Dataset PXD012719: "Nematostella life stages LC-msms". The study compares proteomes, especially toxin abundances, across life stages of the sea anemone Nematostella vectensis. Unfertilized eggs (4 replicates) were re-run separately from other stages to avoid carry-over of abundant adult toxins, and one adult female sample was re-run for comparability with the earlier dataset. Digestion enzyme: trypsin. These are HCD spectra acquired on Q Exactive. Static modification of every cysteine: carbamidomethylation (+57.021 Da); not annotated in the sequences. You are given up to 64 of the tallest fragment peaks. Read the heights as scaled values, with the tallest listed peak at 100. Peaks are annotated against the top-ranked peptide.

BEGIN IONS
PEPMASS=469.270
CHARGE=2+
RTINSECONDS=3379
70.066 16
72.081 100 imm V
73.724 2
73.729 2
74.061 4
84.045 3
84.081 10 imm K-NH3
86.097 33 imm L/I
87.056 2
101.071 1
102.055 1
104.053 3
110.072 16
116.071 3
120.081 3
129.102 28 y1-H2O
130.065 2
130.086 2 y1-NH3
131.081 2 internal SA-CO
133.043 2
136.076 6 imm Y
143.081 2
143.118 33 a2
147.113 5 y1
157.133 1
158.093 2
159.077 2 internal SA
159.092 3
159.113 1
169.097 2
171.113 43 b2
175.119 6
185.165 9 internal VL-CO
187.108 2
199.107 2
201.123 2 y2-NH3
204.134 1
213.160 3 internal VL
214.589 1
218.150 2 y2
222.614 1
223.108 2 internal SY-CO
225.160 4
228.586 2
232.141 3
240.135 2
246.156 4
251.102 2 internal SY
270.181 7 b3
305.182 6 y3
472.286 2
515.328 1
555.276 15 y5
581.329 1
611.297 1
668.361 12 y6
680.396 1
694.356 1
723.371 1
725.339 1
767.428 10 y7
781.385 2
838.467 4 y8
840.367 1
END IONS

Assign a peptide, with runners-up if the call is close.
VAVLSYSAK
Conf.: 99%

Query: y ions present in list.
y1, y2, y3, y5, y6, y7 and y8.

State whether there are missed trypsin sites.
Zero.

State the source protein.
Delta-aminolevulinic acid dehydratase (NEMVEDRAFT_v1g171543, A7SKC3), residues 193 to 201.